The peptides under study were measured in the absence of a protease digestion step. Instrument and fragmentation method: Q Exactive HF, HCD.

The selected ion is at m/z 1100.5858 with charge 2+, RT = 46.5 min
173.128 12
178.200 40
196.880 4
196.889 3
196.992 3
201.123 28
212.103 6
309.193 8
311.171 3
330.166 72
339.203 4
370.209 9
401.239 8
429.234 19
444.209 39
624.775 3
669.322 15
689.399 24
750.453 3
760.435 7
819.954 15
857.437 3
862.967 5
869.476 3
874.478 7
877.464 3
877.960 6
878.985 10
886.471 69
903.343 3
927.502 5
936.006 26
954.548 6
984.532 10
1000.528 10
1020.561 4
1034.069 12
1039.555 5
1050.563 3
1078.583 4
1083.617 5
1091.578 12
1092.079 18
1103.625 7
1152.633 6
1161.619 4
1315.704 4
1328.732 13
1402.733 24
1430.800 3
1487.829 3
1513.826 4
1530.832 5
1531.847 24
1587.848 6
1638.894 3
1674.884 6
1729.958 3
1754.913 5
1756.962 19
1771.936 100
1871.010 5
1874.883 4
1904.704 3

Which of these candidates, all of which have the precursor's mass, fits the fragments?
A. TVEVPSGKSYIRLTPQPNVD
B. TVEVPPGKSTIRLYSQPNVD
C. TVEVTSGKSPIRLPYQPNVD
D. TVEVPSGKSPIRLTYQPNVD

Select A (TVEVPSGKSYIRLTPQPNVD). How many b and y ions match? 25 for A, 15 for B, 14 for C and 19 for D.

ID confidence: confident, 99%
Fragment matches: 1771.94 [y16]; 330.17 [b3]; 886.47 [y16^2]; 444.21 [y4]; 201.12 [b2]; 936.01 [y17^2]; 1531.85 [b14]; 1402.73 [y12]; 1756.96 [b16]; 429.23 [b4]; 1092.08 [precursor-17^2]; 669.32 [y6]; 173.13 [a2]; 1034.07 [b19^2]; 1091.58 [precursor-18^2]; 878.99 [b16^2]; 1000.53 [y18^2]; 984.53 [b18^2]; 370.21 [PSGK internal]; 401.24 [a4]; 1152.63 [y10]; 1674.88 [y15]; 1587.85 [y14]; 877.96 [y16-17^2]; 212.10 [PN internal]; 1039.56 [y9]; 1754.91 [y16-17]; 927.50 [b17^2]; 1871.01 [y17]; 1530.83 [y13]; 1161.62 [b11]; 1315.70 [y11]; 1513.83 [b14-18]; 877.46 [y16-18^2]; 311.17 [PNV internal]; 1430.80 [b13]